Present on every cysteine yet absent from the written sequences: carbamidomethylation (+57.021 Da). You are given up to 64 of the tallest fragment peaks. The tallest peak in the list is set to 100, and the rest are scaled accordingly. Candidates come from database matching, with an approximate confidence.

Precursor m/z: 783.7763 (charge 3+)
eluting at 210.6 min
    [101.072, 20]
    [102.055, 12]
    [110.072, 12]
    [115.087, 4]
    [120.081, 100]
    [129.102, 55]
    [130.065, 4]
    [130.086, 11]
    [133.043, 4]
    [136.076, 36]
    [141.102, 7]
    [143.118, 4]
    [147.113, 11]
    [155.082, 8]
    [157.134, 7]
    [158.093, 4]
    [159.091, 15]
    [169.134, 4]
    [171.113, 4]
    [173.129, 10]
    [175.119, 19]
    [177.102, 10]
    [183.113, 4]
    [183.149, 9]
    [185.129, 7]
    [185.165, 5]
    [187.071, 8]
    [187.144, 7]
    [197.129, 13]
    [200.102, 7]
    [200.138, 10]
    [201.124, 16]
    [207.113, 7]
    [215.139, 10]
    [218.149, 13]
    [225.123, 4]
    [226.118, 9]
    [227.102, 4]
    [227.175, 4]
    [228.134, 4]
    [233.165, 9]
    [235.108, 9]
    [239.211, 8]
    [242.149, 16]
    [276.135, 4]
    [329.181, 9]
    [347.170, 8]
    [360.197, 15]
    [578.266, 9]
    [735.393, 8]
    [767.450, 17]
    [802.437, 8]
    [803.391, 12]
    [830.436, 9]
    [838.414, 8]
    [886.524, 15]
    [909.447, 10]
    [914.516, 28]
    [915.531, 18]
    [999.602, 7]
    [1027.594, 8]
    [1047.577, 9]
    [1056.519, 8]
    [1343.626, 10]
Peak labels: y1+ +K = 147.113, y2+ +A = 218.149, y6+ = 735.393, y9+ +AQL = 1047.577, b7+ = 767.450, b8+ +F = 914.516, b9+ +I = 1027.594, y1-H2O+ = 129.102, y1-NH3+ = 130.086, y2-H2O+ = 200.138, y2-NH3+ = 201.124, y3-H2O+ = 329.181, a8+ = 886.524, a9+ = 999.602, internal-AGF = 276.135, internal-QFA = 347.170, immonium Q = 101.072, immonium E = 102.055, immonium F = 120.081
Sequence: RILQQAGFIQFAQLQFLEAK [probable]
Mods: none
Precursor error: +2.8 ppm
Matched intensity: 47%
Source protein: Transforming growth factor-beta receptor-associated protein 1 (TGFBRAP1, Q8WUH2)
Location: 351-370
Protein's organism: Homo sapiens
Precursor neutral mass: 2348.307 Da

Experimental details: In terms of species, the sample is from Homo sapiens. The sample: material: peripheral blood mononuclear cells; treatment: untreated control; extract: nuclear proteins; method: Q Exactive LC-MS/MS. Proteolysis was carried out with trypsin. Tandem mass spectra were obtained by HCD.